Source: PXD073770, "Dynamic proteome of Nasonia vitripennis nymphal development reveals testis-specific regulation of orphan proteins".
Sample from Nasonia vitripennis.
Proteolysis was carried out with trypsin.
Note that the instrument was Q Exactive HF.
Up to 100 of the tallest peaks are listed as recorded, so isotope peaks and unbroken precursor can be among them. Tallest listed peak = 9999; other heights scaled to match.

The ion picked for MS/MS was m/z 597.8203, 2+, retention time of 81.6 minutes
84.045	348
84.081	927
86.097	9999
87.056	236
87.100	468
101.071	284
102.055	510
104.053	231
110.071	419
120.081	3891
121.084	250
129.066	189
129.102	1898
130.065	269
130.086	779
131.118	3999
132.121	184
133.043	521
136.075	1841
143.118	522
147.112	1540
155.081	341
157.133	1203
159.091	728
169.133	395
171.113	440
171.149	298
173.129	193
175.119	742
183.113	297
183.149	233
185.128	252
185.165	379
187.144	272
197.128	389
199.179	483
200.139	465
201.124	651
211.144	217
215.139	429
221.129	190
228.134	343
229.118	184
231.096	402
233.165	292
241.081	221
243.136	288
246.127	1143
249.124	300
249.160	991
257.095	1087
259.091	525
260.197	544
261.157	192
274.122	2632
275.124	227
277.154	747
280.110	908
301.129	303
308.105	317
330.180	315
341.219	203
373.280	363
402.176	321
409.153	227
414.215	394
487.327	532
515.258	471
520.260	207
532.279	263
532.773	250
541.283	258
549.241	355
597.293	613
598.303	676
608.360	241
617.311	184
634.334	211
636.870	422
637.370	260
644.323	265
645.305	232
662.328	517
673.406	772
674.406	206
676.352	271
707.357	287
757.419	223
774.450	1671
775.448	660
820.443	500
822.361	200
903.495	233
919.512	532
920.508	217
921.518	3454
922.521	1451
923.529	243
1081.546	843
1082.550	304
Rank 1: LC(cam)FTWNLIK
Confidence: 99%
Modified residues: carbamidomethylation on C2 | Elemental formula: C57H87N13O13S | Error: -0.5 ppm | Matched intensity: 61% | Organism: Nasonia vitripennis | Measured neutral mass: 1193.626 Da
Peak annotations: 84.08 imm. K-NH3, 86.10 imm. L/I, 87.06 imm. N, 87.10 imm. L/I 13C, 120.08 imm. F, 121.08 imm. F 13C, 129.10 y1-H2O, 130.09 y1-NH3, 133.04 imm. C(cam), 147.11 y1, 159.09 imm. W, 200.14 internal NL-CO, 221.13 internal FT-CO, 228.13 internal NL, 246.13 a2, 249.12 internal FT, 260.20 y2, 274.12 b2, 275.12 b2 13C, 280.11 internal C(cam)F-CO, 301.13 internal WN, 308.11 internal C(cam)F, 341.22 internal NLI, 373.28 y3, 402.18 internal TWN, 409.15 internal C(cam)FT, 414.22 internal WNL, 487.33 y4, 515.26 internal TWNL, 532.28 y8-H2O++, 541.28 y8++, 549.24 internal FTWN, 673.41 y5, 674.41 y5 13C, 757.42 y6-NH3, 774.45 y6, 775.45 y6 13C, 822.36 b6, 921.52 y7, 922.52 y7 13C, 923.53 y7 13C2, 1081.55 y8, 1082.55 y8 13C